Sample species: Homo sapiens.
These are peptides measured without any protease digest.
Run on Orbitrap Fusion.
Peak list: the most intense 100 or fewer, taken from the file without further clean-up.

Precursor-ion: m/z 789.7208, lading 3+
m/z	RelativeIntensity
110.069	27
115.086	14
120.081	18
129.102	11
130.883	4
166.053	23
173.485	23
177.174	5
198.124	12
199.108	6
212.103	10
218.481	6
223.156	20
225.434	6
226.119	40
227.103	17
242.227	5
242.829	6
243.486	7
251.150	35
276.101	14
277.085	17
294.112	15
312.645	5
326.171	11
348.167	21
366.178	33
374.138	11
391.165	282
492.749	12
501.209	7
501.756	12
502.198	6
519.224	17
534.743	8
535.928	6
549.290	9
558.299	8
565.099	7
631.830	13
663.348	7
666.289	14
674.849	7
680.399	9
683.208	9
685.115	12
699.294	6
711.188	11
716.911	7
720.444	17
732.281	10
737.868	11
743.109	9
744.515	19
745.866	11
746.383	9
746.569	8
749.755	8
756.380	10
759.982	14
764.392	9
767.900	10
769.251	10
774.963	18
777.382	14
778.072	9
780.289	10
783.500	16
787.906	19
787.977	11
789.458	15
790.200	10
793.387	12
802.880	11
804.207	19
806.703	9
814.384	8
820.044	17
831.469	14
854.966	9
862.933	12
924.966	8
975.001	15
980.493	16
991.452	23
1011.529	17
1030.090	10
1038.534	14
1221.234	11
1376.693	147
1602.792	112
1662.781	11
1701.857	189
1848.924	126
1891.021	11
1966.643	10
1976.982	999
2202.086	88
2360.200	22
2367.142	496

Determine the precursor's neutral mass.
2366.141 Da, where the mass equals 3 times (m/z − 1.00728).

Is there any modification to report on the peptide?
Yes, the peptide has oxidation on M20.

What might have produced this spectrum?
1. HLDPSLTHTIFNPEVFQPQM[+15.9949] (99%)

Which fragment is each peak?
110.069 = imm. H, 120.081 = imm. F, 166.053 = y1+, 198.124 = int. QP-CO, 199.108 = int. PE-CO, 212.103 = int. NP, 223.156 = a2+, 226.119 = int. QP, 227.103 = int. PE, 251.150 = b2+, 276.101 = y2-H2O+, 277.085 = y2-NH3+, 294.112 = y2+, 326.171 = int. LDP, 348.167 = b3-H2O+, 366.178 = b3+, 374.138 = y3-NH3+, 391.165 = y3+, 492.749 = b9-H2O++, 501.209 = y4-H2O+, 501.756 = b9++, 502.198 = y4-NH3+, 519.224 = y4+, 549.290 = b10-H2O++, 558.299 = b10++, 631.830 = b11++, 663.348 = b6+, 666.289 = y5+, 746.383 = b7-H2O+, 764.392 = b7+, 793.387 = b14-NH3++, 924.966 = b16++, 980.493 = b17-NH3++, 991.452 = y8+, 1376.693 = b12+, 1602.792 = b14+, 1701.857 = b15+, 1848.924 = b16+, 1976.982 = b17+, 2202.086 = b19+, 2367.142 = p+

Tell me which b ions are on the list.
b2, b3, b6, b7, b9, b10, b11, b12, b14, b15, b16, b17 and b19.